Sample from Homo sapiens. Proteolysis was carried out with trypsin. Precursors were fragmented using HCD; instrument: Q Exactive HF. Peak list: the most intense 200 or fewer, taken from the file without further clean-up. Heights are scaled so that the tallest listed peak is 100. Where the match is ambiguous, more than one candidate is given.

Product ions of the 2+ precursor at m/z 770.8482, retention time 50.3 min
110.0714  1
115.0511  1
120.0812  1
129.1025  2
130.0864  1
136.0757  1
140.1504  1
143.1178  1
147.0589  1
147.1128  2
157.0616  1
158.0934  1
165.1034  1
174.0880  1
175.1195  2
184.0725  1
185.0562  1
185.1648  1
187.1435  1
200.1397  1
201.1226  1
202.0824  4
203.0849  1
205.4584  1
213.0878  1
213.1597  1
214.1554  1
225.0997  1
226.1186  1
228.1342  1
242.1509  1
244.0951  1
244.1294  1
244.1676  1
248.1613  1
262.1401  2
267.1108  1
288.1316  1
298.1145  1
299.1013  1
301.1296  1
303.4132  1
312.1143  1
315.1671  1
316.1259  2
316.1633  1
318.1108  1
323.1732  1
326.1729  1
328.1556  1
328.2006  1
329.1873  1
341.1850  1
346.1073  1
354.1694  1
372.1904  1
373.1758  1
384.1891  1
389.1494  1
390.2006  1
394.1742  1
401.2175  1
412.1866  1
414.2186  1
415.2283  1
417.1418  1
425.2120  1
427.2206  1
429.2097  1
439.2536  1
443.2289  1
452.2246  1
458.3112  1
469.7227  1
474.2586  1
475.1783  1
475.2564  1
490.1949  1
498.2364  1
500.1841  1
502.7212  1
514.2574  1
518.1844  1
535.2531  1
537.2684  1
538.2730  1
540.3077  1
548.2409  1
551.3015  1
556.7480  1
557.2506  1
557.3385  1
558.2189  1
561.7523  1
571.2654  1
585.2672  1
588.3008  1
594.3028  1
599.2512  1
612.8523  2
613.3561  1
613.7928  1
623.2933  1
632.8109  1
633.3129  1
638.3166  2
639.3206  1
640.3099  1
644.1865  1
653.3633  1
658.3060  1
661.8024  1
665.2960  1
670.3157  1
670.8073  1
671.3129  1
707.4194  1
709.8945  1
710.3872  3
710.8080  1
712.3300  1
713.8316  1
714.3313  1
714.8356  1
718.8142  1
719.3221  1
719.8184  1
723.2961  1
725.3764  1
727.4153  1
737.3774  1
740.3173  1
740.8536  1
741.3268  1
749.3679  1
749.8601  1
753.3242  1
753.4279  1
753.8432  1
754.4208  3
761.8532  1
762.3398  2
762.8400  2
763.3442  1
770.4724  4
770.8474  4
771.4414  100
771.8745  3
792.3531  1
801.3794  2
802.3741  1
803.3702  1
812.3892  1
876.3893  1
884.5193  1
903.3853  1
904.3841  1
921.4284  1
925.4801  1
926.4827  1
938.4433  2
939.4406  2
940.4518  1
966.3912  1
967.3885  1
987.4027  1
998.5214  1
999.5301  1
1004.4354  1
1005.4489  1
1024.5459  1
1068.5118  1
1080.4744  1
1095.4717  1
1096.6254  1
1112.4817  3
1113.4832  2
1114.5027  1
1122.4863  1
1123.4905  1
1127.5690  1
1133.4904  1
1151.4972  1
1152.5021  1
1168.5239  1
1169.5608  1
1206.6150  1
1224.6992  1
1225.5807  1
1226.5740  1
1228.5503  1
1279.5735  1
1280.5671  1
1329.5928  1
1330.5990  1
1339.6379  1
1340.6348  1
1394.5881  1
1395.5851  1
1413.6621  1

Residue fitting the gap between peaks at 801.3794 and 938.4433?
gap=137.0639; residue=histidine (H); residue mass=137.0589

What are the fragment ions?
* 147.1128 = y1
* 262.1401 = y2
* 390.2006 = y3
* 537.2684 = y4
* 638.3166 = y5
* 801.3794 = y6
* 938.4433 = y7
* 469.7227 = y7^2
* 1112.4817 = y8
* 556.7480 = y8^2
* 1225.5807 = y9
* 1339.6379 = y10
* 670.3157 = y10^2
* 713.8316 = y11^2
* 202.0824 = b2
* 316.1259 = b3
* 429.2097 = b4
* 740.3173 = b6
* 903.3853 = b7
* 1004.4354 = b8
* 502.7212 = b8^2
* 1151.4972 = b9
* 1279.5735 = b10
* 1394.5881 = b11
* 129.1025 = y1-H2O
* 130.0864 = y1-NH3
* 244.1294 = y2-H2O
* 372.1904 = y3-H2O
* 373.1758 = y3-NH3
* 921.4284 = y7-NH3
* 1095.4717 = y8-NH3
* 548.2409 = y8-NH3^2
* 661.8024 = y10-NH3^2
* 184.0725 = b2-H2O
* 185.0562 = b2-NH3
* 298.1145 = b3-H2O
* 299.1013 = b3-NH3
* 412.1866 = b4-NH3
* 723.2961 = b6-NH3
* 987.4027 = b8-NH3
* 1133.4904 = b9-H2O
* 174.0880 = a2
* 288.1316 = a3
* 401.2175 = a4
* 761.8532 = p-H2O^2
* 762.3398 = p-NH3^2
* 770.8474 = p^2
* 200.1397 = NI-CO internal
* 228.1342 = NI internal
* 244.0951 = QD internal
* 301.1296 = HY internal
* 312.1143 = C(pam)H internal
* 315.1671 = SNI internal
* 475.1783 = C(pam)HY internal
* 110.0714 = imm(H)
* 120.0812 = imm(F)
* 136.0757 = imm(Y)
* 203.0849 = b2 M+1
* 538.2730 = y4 M+1
* 557.2506 = y8^2 M+1
* 639.3206 = y5 M+1
* 714.3313 = y11^2 M+1
* 714.8356 = y11^2 M+2
* 741.3268 = b6 M+1
* 762.8400 = p-NH3^2 M+1
* 763.3442 = p-NH3^2 M+2
* 904.3841 = b7 M+1
* 939.4406 = y7 M+1
* 940.4518 = y7 M+2
* 1113.4832 = y8 M+1
* 1152.5021 = b9 M+1
* 1226.5740 = y9 M+1
* 1280.5671 = b10 M+1
* 1340.6348 = y10 M+1
* 1395.5851 = b11 M+1

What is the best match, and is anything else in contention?
NSNIC(pam)HYTFQDK
Estimated confidence: 90%